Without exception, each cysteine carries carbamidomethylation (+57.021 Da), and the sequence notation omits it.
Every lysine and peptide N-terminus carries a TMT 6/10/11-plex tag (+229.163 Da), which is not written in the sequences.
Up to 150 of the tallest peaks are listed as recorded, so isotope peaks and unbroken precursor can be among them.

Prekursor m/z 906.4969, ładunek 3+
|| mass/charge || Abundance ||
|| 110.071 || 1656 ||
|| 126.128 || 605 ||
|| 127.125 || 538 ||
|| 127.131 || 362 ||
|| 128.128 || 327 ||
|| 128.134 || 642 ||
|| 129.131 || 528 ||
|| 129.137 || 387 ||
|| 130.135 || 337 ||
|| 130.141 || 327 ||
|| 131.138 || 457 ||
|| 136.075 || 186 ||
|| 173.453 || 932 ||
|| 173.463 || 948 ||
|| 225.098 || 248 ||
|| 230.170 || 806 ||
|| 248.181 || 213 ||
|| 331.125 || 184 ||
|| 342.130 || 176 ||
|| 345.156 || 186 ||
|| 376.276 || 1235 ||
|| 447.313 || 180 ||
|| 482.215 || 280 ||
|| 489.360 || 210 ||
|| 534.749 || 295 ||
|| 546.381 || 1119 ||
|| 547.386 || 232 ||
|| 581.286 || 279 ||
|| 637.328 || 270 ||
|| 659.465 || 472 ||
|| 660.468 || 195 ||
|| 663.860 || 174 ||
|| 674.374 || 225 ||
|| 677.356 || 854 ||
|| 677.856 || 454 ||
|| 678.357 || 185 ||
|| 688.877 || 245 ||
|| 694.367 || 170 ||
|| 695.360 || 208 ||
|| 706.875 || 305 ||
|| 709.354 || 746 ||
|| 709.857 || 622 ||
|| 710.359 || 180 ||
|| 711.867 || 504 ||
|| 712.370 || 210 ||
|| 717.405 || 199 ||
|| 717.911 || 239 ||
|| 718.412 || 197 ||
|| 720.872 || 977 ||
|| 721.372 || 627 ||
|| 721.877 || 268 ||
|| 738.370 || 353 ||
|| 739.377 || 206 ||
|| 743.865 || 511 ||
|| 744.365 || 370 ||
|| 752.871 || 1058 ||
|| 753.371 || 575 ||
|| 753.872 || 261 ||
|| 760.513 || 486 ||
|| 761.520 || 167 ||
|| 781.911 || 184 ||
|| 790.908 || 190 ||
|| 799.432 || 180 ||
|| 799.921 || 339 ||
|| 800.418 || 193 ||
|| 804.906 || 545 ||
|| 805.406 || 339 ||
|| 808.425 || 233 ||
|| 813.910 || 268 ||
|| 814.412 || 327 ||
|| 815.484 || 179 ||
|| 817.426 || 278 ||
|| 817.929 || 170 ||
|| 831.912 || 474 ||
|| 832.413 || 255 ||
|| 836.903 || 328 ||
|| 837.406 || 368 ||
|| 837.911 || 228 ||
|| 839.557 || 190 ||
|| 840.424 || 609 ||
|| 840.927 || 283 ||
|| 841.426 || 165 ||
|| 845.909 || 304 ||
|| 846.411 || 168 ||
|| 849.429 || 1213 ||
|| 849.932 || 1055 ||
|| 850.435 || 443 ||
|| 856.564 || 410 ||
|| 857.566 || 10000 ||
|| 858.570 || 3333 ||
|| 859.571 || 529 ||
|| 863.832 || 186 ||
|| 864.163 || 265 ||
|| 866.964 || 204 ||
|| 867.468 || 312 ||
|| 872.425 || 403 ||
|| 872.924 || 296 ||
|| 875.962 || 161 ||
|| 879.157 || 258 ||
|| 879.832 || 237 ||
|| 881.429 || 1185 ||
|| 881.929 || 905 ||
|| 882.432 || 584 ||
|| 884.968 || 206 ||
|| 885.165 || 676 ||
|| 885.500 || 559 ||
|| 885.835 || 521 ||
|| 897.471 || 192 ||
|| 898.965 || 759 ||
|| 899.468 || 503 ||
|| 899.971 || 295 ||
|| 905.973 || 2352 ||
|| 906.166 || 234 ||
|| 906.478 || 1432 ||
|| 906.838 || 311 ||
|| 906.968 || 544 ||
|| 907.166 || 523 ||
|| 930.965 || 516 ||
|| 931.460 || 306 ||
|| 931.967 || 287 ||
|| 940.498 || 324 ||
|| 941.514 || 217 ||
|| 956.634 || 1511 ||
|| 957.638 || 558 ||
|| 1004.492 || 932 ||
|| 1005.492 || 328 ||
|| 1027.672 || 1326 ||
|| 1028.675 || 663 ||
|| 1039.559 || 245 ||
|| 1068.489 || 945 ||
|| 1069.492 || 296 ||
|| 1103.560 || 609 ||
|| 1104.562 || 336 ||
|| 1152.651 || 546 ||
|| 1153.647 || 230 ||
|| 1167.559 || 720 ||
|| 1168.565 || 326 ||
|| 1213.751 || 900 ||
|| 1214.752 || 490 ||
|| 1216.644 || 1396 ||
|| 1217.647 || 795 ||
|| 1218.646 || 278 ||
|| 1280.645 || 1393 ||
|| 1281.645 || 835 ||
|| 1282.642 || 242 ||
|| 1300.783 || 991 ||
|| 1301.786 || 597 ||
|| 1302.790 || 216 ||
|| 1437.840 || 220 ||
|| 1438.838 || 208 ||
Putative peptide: M[+15.9949]M[+15.9949]ITSQDVLHSWAVPTLGLK
How sure: 0.99
Theoretical neutral mass: 2716.4698 Da; Mass error: -0.3 ppm; Matched intensity: 67%; Bond coverage: 15 of 19; From protein: Cytochrome c oxidase subunit 2 (MT-CO2, P00403); Precursor neutral mass: 2716.469 Da; Order not shown by the fragments: M1-I3, S5-D7
Identified fragments: 857.57 is y6 | 858.57 is y6+i | 110.07 is imm. H | 956.63 is y7 | 1216.64 is b9-64 | 1280.65 is b9 | 1027.67 is y8 | 376.28 is y1 | 881.43 is b13(2+) | 546.38 is y3 | 752.87 is b11(2+) | 1300.78 is y10 | 1068.49 is b7 | 1004.49 is b7-64 | 881.93 is b13(2+)+i | 1213.75 is y9 | 1281.65 is b9+i | 230.17 is whole tag | 1217.65 is b9-64+i | 709.35 is b10(2+) | 1167.56 is b8 | 885.17 is precursor-64(3+) | 1028.68 is y8+i | 128.13 is reporter | 709.86 is b10(2+)+i | 1103.56 is b8-64 | 126.13 is reporter | 1301.79 is y10+i | 882.43 is b13(2+)+2i | 753.37 is b11(2+)+i | 885.50 is precursor-64(3+)+i | 957.64 is y7+i | 127.13 is reporter | 859.57 is y6+2i | 129.13 is reporter | 885.84 is precursor-64(3+)+2i | 930.97 is b14(2+) | 743.87 is b11-18(2+) | 1214.75 is y9+i | 760.51 is y5 | 659.47 is y4 | 131.14 is reporter | 872.43 is b13-18(2+) | 129.14 is reporter | 744.37 is b11-18(2+)+i | 837.41 is b12-18(2+)+i | 127.13 is reporter | 738.37 is b4 | 130.14 is reporter | 1104.56 is b8-64+i | 1005.49 is b7-64+i | 836.90 is b12-18(2+) | 128.13 is reporter | 130.14 is reporter | 1168.57 is b8+i | 931.46 is b14(2+)+i | 845.91 is b12(2+) | 1069.49 is b7+i | 872.92 is b13-18(2+)+i | 931.97 is b14(2+)+2i | 482.22 is int HSWA | 1218.65 is b9-64+2i | 637.33 is b3 | 753.87 is b11(2+)+2i | 225.10 is int HS | 1282.64 is b9+2i | 547.39 is y3+i | 837.91 is b12-18(2+)+2i | 674.37 is b4-64 | 1437.84 is y11 | 1302.79 is y10+2i | 489.36 is y2 | 1438.84 is y11+i | 739.38 is b4+i | 660.47 is y4+i | 839.56 is y6-18 | 345.16 is int SWA | 331.13 is int SQD | 710.36 is b10(2+)+2i | 846.41 is b12(2+)+i | 761.52 is y5+i

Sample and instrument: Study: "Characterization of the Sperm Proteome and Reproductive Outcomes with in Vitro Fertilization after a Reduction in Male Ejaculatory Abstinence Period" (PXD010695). Taxonomy: Homo sapiens. The sample: material: sperm from semen; clinical group: normal. Proteolysis: trypsin. Note that the data were acquired on Orbitrap Fusion with HCD fragmentation.